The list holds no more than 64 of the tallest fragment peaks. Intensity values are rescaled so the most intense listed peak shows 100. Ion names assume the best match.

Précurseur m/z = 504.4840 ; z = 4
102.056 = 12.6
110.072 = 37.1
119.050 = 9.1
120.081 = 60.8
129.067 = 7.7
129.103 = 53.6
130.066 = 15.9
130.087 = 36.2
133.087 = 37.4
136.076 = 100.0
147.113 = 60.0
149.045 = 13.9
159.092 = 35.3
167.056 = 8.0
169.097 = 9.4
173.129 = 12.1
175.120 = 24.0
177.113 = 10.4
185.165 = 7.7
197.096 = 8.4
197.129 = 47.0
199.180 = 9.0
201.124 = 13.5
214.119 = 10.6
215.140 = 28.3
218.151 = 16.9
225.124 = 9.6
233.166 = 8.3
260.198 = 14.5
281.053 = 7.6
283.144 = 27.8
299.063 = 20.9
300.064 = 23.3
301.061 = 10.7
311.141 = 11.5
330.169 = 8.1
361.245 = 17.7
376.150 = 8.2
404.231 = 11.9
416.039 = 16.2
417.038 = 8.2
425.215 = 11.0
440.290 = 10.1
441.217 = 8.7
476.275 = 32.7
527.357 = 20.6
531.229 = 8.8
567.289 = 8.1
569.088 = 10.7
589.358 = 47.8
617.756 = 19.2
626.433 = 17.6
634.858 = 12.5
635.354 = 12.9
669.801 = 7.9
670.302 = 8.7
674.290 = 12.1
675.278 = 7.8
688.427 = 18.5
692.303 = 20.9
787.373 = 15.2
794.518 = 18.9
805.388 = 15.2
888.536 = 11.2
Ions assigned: Imm-H (110.072) | Imm-F (120.081) | y1-H2O+ (129.103) | y1-NH3+ (130.087) | Imm-Y (136.076) | y1+ (147.113) | Imm-W (159.092) | y2-NH3+ (201.124) | y2+ (218.151) | a2+ (283.144) | b2+ (311.141) | y3+ (404.231) | y13+++ (531.229) | y4+ (567.289) | b10++ (617.756) | y11++ (670.302)
Suggested sequence: YFLHDDRDDGVDYWAK [0.99]
Calculated monoisotopic mass: 2013.8857 Da
Precursor error: +10.5 ppm
Cleavages seen: 8 of 15
Protein: Bcl-2-associated transcription factor 1 (BCLAF1, Q9NYF8)
Protein positions: 846-861
Protein's organism: Homo sapiens
Residues the ladder does not order: Y1-F2, H4-D5, D6-G10, V11-D12

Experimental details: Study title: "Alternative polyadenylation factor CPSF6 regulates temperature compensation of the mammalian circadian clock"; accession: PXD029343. Sampled organism(s): Homo sapiens. Experimental condition: strain: U-2 OS; material: cells. Proteins were digested with trypsin. Note that the data were acquired on Q Exactive HF with HCD fragmentation.